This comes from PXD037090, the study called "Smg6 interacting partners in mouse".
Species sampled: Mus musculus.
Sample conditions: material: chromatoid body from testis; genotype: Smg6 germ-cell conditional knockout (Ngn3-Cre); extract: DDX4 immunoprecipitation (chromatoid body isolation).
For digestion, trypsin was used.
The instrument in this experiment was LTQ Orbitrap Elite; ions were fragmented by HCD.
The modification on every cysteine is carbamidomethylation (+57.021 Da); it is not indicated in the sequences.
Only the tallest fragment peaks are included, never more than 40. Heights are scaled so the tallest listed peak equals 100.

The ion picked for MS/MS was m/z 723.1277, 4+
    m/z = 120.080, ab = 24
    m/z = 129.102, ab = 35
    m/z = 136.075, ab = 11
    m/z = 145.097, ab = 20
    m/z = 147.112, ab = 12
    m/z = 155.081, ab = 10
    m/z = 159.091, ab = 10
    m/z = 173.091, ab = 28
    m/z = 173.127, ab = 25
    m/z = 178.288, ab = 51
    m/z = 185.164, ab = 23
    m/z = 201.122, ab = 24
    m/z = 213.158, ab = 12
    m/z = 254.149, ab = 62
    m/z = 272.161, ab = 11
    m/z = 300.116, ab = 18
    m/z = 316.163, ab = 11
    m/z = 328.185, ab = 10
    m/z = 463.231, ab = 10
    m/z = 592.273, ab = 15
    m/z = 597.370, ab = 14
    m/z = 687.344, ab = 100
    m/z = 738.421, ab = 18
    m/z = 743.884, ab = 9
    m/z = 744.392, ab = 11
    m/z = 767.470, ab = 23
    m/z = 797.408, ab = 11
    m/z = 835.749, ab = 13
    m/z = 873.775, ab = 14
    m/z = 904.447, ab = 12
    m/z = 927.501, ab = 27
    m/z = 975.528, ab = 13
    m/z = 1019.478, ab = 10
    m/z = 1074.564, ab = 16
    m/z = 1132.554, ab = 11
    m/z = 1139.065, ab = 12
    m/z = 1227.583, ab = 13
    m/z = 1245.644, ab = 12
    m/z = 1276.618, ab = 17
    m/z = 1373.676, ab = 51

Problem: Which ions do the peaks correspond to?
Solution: y12 2+ 687.344; b3-H2O 254.149; y12 1373.676; y1-H2O 129.102; b2 173.091; y8 927.501; TV-CO internal 173.127; TV internal 201.122; imm. F 120.080; VL-CO internal 185.164; y7 767.470; a2 145.097; PSD internal 300.116; y11 1276.618; y9 1074.564; y5 597.370; y22 3+ 835.749; y1 147.112; y20 2+ 1139.065; VL internal 213.158; y13 2+ M+1 744.392; y21 3+ 797.408; b3 272.161; b2-H2O 155.081; VLD internal 328.185; y13 2+ 743.884

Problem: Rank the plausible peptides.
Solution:
1) ATVLDLSCNKLSTLPSDFCGLTHLVK | 99%

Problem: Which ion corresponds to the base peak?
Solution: The identity of the m/z 687.344 peak is y12 2+: the last 12 residues (PSDFCGLTHLVK), charge 2+.

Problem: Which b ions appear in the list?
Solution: b2 and b3.

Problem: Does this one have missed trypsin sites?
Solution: missed=1; after K10.

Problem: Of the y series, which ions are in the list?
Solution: y1, y5, y7, y8, y9, y11, y12, y13, y20, y21 and y22.